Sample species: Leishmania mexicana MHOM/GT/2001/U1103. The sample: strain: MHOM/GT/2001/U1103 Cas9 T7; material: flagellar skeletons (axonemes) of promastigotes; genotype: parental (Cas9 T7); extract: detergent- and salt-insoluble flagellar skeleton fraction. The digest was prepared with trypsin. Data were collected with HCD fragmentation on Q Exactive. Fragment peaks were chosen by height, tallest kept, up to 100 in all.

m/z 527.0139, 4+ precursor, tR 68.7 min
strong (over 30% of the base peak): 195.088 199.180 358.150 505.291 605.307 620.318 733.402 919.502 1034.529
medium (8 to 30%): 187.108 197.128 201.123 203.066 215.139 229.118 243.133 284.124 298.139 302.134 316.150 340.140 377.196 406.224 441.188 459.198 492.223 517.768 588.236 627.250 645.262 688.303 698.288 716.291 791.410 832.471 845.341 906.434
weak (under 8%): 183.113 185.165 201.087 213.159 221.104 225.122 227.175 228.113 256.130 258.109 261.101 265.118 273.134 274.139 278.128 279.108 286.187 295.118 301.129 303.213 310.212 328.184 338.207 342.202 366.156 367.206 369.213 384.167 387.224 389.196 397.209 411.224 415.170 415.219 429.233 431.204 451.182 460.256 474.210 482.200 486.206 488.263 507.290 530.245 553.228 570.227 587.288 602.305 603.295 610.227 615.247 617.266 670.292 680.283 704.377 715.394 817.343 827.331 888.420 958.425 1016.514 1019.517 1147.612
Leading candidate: GHYTEGAELIDSVLDVCRK [99%]
Modifications: none; Calculated monoisotopic mass: 2104.0259 Da; Precursor error: +0.3 ppm; Intensity explained: 78%; Backbone bonds with an ion: 15 of 18; Neutral mass: 2104.026 Da
Fragment annotation: 733.40 y6+; 620.32 y5+; 505.29 y4+; 195.09 b2+; 1034.53 y9+; 919.50 y8+; 358.15 b3+; 199.18 int. LI-CO; 845.34 b8+; 645.26 b6+; 284.12 int. DSV-H2O; 229.12 int. ID; 298.14 int. IDS-H2O; 215.14 int. EL-CO; 832.47 y7+; 203.07 int. DS; 316.15 int. IDS; 406.22 y3+; 302.13 int. DSV; 459.20 b4+; 201.12 int. ID-CO; 698.29 b7-H2O+; 187.11 int. SV; 441.19 b4-H2O+; 627.25 b6-H2O+; 340.14 b3-H2O+; 243.13 int. EL; 588.24 b5+; 517.77 y9++; 227.18 int. LI; 827.33 b8-H2O+; 603.30 y5-NH3+; 201.09 int. AE; 389.20 y3-NH3+; 415.22 int. IDSV; 1147.61 y10+; 617.27 a6+; 301.13 int. HY; 1016.51 y9-H2O+; 817.34 a8+; 342.20 int. LID; 488.26 y4-NH3+; 570.23 b5-H2O+; 367.21 y6++; 715.39 y6-H2O+; 258.11 int. EGA; 958.43 b9+; 303.21 y2+; 328.18 int. VLD; 451.18 int. YTEG; 286.19 y2-NH3+; 460.26 y8++; 185.17 int. VL-CO; 431.20 a4+; 474.21 int. DVCR; 602.31 y5-H2O+; 225.12 int. EL-H2O; 429.23 int. LIDS; 265.12 int. YT; 273.13 int. HY-CO; 213.16 int. VL